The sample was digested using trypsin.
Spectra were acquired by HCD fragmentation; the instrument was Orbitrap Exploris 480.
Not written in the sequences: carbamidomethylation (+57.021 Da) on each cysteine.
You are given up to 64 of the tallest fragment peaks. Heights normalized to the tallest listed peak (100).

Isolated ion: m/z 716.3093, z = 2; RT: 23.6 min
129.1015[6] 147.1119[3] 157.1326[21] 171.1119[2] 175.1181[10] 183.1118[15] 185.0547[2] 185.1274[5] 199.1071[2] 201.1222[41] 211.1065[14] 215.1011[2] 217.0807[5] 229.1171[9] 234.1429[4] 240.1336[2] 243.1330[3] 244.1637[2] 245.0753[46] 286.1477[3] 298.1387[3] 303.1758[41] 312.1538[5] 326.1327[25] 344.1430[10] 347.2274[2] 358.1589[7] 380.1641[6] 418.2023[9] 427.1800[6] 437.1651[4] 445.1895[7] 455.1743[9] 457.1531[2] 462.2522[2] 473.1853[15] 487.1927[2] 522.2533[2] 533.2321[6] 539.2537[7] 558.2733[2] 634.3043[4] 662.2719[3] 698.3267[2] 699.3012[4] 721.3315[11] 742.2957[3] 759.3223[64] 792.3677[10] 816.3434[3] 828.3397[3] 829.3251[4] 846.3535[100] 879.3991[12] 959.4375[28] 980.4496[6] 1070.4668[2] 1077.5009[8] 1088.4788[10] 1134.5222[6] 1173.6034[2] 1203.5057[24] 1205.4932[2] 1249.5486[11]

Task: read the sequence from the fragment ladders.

The uncharged mass of the precursor at m/z 716.3093 (2+) is 1430.604 Da.

y ladder, read from the C-terminal end, beginning with water plus a proton (19.018):
y1 175.1181: +156.1003 = R
y2 303.1758: +128.0577 = Q
y3 418.2023: +115.0265 = D
y4 533.2321: +115.0298 = D
y5 662.2719: +129.0398 = E
y6 759.3223: +97.0504 = P
y7 846.3535: +87.0312 = S
y8 959.4375: +113.0840 = L/I
y9 1088.4788: +129.0413 = E
y10 1203.5057: +115.0269 = D
Subtracting the last y ion from MH+: 228.11 = a gap consistent with D + L/I, or E + V, or M + P, or N + N

b ions read from the N-terminal end; the starting point is a proton (1.007):
b2 229.1171: +228.1098 = a gap consistent with D + L/I, or E + V, or M + P
b3 344.1430: +115.0259 = D
b4 473.1853: +129.0423 = E

Sequence with mass gaps: <gap 228.1098>DELSPEDDQR. Read L as L or I.

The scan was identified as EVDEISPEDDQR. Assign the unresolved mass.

228.1098 Da is EV, whose residues add up to 228.111.
The whole peptide comes to 1430.616 Da, against 1430.604 measured.

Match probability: 99%
Peak labels: 175.1181 (y1) | 303.1758 (y2) | 418.2023 (y3) | 533.2321 (y4) | 662.2719 (y5) | 759.3223 (y6) | 380.1641 (y6²⁺) | 846.3535 (y7) | 959.4375 (y8) | 1088.4788 (y9) | 1203.5057 (y10) | 229.1171 (b2) | 344.1430 (b3) | 473.1853 (b4) | 286.1477 (y2-NH3) | 742.2957 (y6-NH3) | 828.3397 (y7-H2O) | 829.3251 (y7-NH3) | 1070.4668 (y9-H2O) | 211.1065 (b2-H2O) | 326.1327 (b3-H2O) | 455.1743 (b4-H2O) | 201.1222 (a2) | 445.1895 (a4) | 215.1011 (int VD) | 217.0807 (int DE-CO) | 243.1330 (int EI) | 245.0753 (int DE) | 358.1589 (int DEI) | 457.1531 (int PEDD)